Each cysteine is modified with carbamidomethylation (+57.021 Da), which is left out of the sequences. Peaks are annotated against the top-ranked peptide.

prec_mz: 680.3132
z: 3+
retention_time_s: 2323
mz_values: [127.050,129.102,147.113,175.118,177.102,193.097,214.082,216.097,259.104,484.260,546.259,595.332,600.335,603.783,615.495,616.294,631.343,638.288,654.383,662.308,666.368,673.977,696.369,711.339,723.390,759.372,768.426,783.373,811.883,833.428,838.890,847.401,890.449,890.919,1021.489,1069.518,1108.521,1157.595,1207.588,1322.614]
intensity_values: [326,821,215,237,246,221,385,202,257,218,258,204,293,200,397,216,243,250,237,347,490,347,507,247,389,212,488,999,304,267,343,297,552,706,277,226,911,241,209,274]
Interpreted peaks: none
Leading candidate: no confident match

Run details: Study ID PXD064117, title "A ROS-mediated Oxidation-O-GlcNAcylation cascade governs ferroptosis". Source species: Homo sapiens. The sample: material: immunoprecipitated FOXK2 protein; extract: FOXK2 immunoprecipitation, S-Trap digest. Cleaved with trypsin. Recorded with HCD fragmentation (instrument: Orbitrap Fusion Lumos).